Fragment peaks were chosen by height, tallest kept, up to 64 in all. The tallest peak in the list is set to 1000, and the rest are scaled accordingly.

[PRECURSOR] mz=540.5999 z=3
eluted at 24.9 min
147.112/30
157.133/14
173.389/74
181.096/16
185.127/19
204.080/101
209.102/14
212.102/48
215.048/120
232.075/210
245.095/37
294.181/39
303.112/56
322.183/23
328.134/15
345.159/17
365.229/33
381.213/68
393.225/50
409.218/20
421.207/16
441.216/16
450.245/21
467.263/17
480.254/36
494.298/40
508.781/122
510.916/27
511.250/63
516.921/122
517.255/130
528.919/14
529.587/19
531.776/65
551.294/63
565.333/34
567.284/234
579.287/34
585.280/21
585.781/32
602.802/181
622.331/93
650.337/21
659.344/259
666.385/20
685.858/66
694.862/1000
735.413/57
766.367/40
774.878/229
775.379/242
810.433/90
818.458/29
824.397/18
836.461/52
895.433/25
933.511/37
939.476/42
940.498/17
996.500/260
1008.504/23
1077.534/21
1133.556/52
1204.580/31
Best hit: AC(+57.02)ALAHGEGSTALSFK
Estimated probability: 0.99
Mass error: +0.3 ppm
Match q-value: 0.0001
Source protein: Uncharacterized protein (FEAC_24340, A0A0D8FRA0)
Residues: 221-236
Organism: Ferrimicrobium acidiphilum
Marked peaks: 694.862: y14(2+), 996.500: y10, 659.344: y13(2+), 775.379: y15(2+) M+1, 567.284: y11(2+), 774.878: y15(2+), 232.075: b2, 602.802: y12(2+), 517.255: y15(3+) M+1, 516.921: y15(3+), 204.080: a2, 810.433: y8, 381.213: y3, 685.858: y14-H2O(2+), 303.112: b3, 1133.556: y11, 393.225: internal ALAH, 939.476: y9, 494.298: y4, 766.367: y15-NH3(2+), 294.181: y2, 565.333: y5, 147.112: y1, 650.337: y13-H2O(2+), 666.385: y6, 185.127: internal AL, 345.159: internal C(+57.02)AL, 209.102: internal AH, 157.133: internal AL-CO
Probable co-eluting peptide: M(+15.99)PTLAAAAYR/2 at m/z 540.78, with 245.095: b2, 409.218: y3, 480.254: y4, 551.294: y5, 622.331: y6, 735.413: y7, 836.461: y8, 933.511: y9

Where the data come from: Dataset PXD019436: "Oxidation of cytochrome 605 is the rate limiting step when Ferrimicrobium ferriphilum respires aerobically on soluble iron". This sample is of Ferrimicrobium acidiphilum DSM 19497 origin. The sample: run type: fraction series; strain: DSM 19497; material: cells; fraction: basic reverse phase fraction 10. Digestion enzyme: trypsin. The instrument in this experiment was Orbitrap Fusion; ions were fragmented by HCD.